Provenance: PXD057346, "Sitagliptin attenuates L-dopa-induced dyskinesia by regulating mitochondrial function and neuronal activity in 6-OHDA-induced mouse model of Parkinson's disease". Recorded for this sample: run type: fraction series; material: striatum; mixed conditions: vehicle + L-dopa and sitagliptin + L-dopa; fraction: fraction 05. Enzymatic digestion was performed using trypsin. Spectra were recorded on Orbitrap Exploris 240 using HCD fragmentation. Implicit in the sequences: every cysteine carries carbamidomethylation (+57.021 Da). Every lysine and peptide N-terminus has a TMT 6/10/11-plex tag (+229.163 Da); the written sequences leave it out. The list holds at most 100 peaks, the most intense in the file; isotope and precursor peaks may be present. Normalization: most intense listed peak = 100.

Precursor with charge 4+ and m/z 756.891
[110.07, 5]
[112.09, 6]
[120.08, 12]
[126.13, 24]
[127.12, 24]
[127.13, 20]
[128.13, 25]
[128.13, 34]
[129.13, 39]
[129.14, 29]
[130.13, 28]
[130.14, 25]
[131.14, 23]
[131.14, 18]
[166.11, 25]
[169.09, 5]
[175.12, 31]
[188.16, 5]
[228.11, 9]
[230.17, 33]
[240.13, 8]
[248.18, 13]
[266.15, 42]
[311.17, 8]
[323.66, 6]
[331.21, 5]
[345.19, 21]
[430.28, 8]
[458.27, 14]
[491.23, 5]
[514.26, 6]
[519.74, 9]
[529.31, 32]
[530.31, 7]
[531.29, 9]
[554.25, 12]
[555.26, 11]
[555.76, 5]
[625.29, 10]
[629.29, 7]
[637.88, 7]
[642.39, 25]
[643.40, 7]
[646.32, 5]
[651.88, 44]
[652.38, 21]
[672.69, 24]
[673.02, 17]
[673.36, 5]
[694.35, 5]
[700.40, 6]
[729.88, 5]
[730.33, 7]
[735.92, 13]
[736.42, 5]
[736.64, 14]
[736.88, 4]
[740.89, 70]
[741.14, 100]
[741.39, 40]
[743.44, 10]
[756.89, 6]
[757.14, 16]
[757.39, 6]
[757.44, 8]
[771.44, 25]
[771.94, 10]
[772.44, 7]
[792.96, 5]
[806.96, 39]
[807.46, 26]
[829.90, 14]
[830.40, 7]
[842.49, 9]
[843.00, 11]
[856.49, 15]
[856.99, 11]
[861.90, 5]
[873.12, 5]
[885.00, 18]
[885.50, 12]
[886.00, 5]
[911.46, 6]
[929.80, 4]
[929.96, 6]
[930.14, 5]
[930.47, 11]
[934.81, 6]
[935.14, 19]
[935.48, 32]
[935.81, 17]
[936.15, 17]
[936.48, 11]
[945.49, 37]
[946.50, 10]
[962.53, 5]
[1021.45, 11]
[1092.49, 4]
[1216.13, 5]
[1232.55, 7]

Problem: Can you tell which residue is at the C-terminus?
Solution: R, that is, arginine.

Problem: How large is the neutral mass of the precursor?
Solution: 3023.535 Da, the result of (m/z minus 1.00728) times 4.

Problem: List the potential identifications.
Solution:
1. DIAITSDKPAAAVGM[+15.9949]AGSFTDAERR (prob. 0.99)

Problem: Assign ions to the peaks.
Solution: 112.09 (immonium R-NH3), 120.08 (immonium F), 126.13 (reporter ion), 127.12 (reporter ion), 127.13 (reporter ion), 128.13 (reporter ion), 128.13 (reporter ion), 129.13 (reporter ion), 129.14 (reporter ion), 130.13 (reporter ion), 130.14 (reporter ion), 131.14 (reporter ion), 131.14 (reporter ion), 166.11 (y2(2+)), 169.09 (int PA), 175.12 (y1), 230.17 (tag ion), 240.13 (int PAA), 266.15 (y4(2+)), 311.17 (int PAAA), 323.66 (y5(2+)), 331.21 (y2), 345.19 (b1), 430.28 (a2), 458.27 (b2), 491.23 (y8(2+)), 514.26 (y4-NH3), 519.74 (y9(2+)), 529.31 (b3), 530.31 (b3 iso1), 531.29 (y4), 629.29 (y5-NH3), 642.39 (b4), 643.40 (b4 iso1), 646.32 (y5), 651.88 (b8(2+)), 652.38 (b8(2+) iso1), 700.40 (b9(2+)), 730.33 (y6-NH3), 735.92 (b10(2+)), 736.42 (b10(2+) iso1), 740.89 (precursor-CH4SO(4+)), 741.14 (precursor-CH4SO(4+) iso1), 741.39 (precursor-CH4SO(4+) iso2), 743.44 (b5), 756.89 (precursor(4+)), 757.14 (precursor(4+) iso1), 757.39 (precursor(4+) iso2), 771.44 (b11(2+)), 771.94 (b11(2+) iso1), 772.44 (b11(2+) iso2), 806.96 (b12(2+)), 807.46 (b12(2+) iso1), 829.90 (y17-CH4SO(2+)), 830.40 (y17-CH4SO(2+) iso1), 856.49 (b13(2+)), 856.99 (b13(2+) iso1), 861.90 (y17(2+)), 885.00 (b14(2+)), 885.50 (b14(2+) iso1), 886.00 (b14(2+) iso2), 945.49 (b7), 946.50 (b7 iso1), 1021.45 (y9-NH3), 1092.49 (y10-NH3)

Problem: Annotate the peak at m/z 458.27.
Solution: Identity of m/z 458.27: b2 - the first 2 residues (DI), charge 1+.

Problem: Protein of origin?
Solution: Kinesin-1 heavy chain (Kif5b, Q61768), residues 395 to 419.

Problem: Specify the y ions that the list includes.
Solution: y1, y2, y4, y5, y8, y9 and y17.